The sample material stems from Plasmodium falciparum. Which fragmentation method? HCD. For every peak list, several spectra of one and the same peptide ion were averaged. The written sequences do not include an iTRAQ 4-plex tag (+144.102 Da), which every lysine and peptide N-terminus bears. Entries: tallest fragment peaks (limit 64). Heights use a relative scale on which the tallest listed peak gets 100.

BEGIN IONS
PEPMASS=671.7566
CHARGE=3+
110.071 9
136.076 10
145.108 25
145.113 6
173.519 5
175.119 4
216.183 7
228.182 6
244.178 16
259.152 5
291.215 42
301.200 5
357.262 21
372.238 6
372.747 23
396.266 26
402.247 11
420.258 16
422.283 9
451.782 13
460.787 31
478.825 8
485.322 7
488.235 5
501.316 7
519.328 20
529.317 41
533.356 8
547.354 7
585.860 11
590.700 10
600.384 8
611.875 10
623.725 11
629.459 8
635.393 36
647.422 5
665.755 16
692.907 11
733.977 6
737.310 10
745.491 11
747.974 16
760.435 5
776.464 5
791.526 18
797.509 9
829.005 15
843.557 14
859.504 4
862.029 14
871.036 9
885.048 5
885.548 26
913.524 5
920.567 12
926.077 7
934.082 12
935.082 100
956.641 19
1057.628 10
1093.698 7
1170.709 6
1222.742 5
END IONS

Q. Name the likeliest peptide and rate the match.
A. VIKDVLHEKVEK (99%)

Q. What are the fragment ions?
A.
H immonium: 110.071
tag ion: 145.108
a1: 216.183
b1: 244.178
y1: 291.215
b2: 357.262
b4++: 372.747
y4++: 396.266
y2-H2O: 402.247
y2: 420.258
b5++: 422.283
y5-H2O++: 451.782
y5++: 460.787
b6++: 478.825
y3-H2O: 501.316
y3: 519.328
y6++: 529.317
b7++: 547.354
y7++: 585.860
y11+++: 590.700
int. IKDV: 600.384
b8++: 611.875
b3: 629.459
y8++: 635.393
precursor-H2O+++: 665.755
y9++: 692.907
b9++: 747.974
y4: 791.526
b10++: 797.509
y10++: 829.005
b5: 843.557
b11++: 862.029
y11++: 885.548
y5: 920.567
b6: 956.641
y6: 1057.628
b7: 1093.698
y7: 1170.709
b8: 1222.742